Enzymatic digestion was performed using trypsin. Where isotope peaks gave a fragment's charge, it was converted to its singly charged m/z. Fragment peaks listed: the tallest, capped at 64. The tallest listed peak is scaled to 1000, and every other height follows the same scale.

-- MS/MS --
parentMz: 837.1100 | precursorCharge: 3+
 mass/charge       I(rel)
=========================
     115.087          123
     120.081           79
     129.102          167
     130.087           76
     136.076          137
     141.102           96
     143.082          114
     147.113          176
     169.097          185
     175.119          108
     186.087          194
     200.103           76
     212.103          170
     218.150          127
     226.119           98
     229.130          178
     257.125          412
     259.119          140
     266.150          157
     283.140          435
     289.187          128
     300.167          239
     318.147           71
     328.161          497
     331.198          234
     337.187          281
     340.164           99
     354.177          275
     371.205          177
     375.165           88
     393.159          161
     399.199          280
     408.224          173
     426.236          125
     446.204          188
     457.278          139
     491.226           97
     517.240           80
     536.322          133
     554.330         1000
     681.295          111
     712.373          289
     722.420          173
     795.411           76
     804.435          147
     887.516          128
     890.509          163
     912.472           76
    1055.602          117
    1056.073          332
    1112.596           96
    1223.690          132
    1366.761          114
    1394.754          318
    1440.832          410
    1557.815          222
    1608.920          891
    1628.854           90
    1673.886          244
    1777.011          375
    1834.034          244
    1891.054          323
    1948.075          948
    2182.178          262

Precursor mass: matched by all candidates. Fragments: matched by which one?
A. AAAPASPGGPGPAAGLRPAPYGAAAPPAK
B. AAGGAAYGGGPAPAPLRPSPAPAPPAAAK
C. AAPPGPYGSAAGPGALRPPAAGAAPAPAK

B

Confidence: fairly confident, 90%
Annotation: 147.11 -> y(1), 218.15 -> y(2), 289.19 -> y(3), 457.28 -> y(5), 554.33 -> y(6), 722.42 -> y(8), 890.51 -> y(10), 1440.83 -> y(15), 1608.92 -> y(17), 1777.01 -> y(19), 1834.03 -> y(20), 1891.05 -> y(21), 1948.08 -> y(22), 1056.07 -> y(23)++, 2182.18 -> y(24), 143.08 -> b(2), 200.10 -> b(3), 257.13 -> b(4), 328.16 -> b(5), 399.20 -> b(6), 129.10 -> y(1)-H2O, 130.09 -> y(1)-NH3, 115.09 -> a(2), 229.13 -> a(4), 300.17 -> a(5), 371.21 -> a(6), 141.10 -> internal PA-CO, 169.10 -> internal PA, 186.09 -> internal AGG, 212.10 -> internal GGP, 226.12 -> internal GPA, 266.15 -> internal PAP, 283.14 -> internal GGPA, 337.19 -> internal PAPA, 408.22 -> internal PPAAA, 136.08 -> imm Y